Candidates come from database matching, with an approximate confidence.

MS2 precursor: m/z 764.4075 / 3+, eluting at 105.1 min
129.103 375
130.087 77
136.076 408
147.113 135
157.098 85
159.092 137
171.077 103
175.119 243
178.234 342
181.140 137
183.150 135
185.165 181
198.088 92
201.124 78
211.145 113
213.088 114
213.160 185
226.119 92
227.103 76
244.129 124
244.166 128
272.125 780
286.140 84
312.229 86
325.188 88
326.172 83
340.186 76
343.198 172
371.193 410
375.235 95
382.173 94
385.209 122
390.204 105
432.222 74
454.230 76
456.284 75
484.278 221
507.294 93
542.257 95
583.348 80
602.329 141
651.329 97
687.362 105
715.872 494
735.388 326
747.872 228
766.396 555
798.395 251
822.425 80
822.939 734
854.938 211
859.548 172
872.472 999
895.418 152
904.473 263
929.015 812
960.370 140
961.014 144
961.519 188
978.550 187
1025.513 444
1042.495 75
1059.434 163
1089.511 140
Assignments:
- 181.14: y1
- 1089.51: y10
- 747.87: y13++
- 798.40: y14++
- 854.94: y15++
- 904.47: y16++
- 961.01: y17++
- 272.13: b3
- 371.19: b4
- 484.28: b5
- 583.35: b6
- 244.13: a3
- 343.20: a4
- 456.28: a5
- 312.23: internal VVI
- 159.09: Imm-W
- 961.52: y17++ isotope
Assignment: GDVVIVLTGWR[Label:13C(6)]P[Oxidation]GSGFTNTMR[Label:13C(6)], 0.80; alternatively GDVVIVLTGWR[Label:13C(6)]PGSGFTNTM[Oxidation]R[Label:13C(6)], 0.10
Protein: Pyruvate kinase PKM (PKM, P14618); Residues: 506-526; Protein's organism: Homo sapiens; Observed mass: 2290.201 Da

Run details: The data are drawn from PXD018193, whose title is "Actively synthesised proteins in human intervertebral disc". Sample origin: Homo sapiens. Sample details: material: nucleus pulposus; clinical group: adolescent idiopathic scoliosis (young, non-degenerated); treatment: ex vivo explant culture with heavy arginine and lysine in hypoxia (1% oxygen); time: 7 days; medium: arginine- and lysine-free alpha-MEM with 10% dialysed FBS, Arg6 and Lys4. Peptides were produced with trypsin as the protease. Run on Orbitrap Fusion Lumos, fragmented with HCD.